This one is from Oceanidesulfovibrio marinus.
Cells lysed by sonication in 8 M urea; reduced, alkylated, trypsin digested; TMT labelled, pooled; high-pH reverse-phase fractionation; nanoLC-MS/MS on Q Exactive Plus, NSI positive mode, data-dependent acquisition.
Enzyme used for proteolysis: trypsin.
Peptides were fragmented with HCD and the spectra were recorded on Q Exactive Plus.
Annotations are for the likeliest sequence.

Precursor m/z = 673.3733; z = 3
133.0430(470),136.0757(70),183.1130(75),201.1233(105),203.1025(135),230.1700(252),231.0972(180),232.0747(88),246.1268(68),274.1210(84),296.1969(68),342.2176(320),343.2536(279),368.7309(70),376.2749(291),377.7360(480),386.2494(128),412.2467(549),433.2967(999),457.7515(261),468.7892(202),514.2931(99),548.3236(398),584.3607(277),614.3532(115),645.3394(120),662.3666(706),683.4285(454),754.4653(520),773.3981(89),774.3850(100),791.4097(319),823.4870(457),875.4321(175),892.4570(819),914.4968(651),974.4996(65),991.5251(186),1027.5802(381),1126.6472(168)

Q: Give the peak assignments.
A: y1 = 376.2749, y2 = 433.2967, y3 = 548.3236, y4 = 662.3666, y5 = 791.4097, y6 = 892.4570, y7 = 991.5251, b1 = 343.2536, b4 = 584.3607, b5 = 683.4285, b6 = 754.4653, b7 = 914.4968, b8 = 1027.5802, b9 = 1126.6472, y4-NH3 = 645.3394, y5-H2O = 773.3981, y5-NH3 = 774.3850, y6-NH3 = 875.4321, y7-NH3 = 974.4996, internal-VT-H2O = 183.1130, internal-VT = 201.1233, internal-TE-CO = 203.1025, internal-TE = 231.0972, internal-AC(cam) = 232.0747, internal-C(cam)L-CO = 246.1268, internal-C(cam)L = 274.1210, imm(C(cam)) = 133.0430, intact tag = 230.1700

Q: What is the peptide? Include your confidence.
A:
1) (tmt)-LPSGVAC(cam)LVTENDGK(tmt) - 99%

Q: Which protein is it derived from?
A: Alanine--tRNA ligase (alaS, A0ABX6NMT4), residues 809 to 823.

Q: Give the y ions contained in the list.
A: y1, y2, y3, y4, y5, y6 and y7.